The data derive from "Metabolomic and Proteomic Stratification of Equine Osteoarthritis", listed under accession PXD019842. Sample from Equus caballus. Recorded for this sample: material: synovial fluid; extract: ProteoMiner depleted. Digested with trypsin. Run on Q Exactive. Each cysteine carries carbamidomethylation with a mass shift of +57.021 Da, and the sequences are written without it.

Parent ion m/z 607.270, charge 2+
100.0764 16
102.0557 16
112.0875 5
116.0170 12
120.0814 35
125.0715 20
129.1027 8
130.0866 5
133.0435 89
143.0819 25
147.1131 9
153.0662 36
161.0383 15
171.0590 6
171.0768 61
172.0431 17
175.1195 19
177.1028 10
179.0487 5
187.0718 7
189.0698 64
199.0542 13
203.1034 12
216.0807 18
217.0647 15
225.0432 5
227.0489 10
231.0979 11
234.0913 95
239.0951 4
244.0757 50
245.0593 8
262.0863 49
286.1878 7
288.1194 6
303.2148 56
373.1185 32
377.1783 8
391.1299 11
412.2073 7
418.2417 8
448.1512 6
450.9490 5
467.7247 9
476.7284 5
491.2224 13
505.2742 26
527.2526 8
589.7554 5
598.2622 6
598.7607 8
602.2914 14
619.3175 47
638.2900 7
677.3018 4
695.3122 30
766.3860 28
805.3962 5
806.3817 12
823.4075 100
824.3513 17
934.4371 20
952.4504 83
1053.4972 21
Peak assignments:
102.06,Imm-E
112.09,Imm-R-NH3
120.08,Imm-F
129.10,y1-H2O
130.09,y1-NH3
133.04,a1
147.11,y1
187.07,int(EG)
203.10,int(TE-CO)
231.10,int(TE)
234.09,a2
244.08,b2-H2O
262.09,b2
286.19,y2-NH3
288.12,int(TEG)
303.21,y2
373.12,b3-H2O
391.13,b3
412.21,y7^2+
418.24,y3
448.15,b4
467.72,y8-H2O^2+
476.73,y8^2+
505.27,y4
527.25,y9^2+
598.26,p-H2O^2+
598.76,p-NH3^2+
602.29,y5-NH3
619.32,y5
766.39,y6
805.40,y7-H2O
806.38,y7-NH3
823.41,y7
934.44,y8-H2O
952.45,y8
1053.50,y9
Putative peptide: CTEGFNSDRK [99%]
Mods: only the fixed ones
Theoretical neutral mass: 1212.5193 Da
Matched intensity: 66%
Bond coverage: 9 of 9
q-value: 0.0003
Protein match: Vitronectin (VTN, F6V881)
Protein's organism: Equus caballus
Measured neutral mass: 1212.525 Da
Order taken from the database: none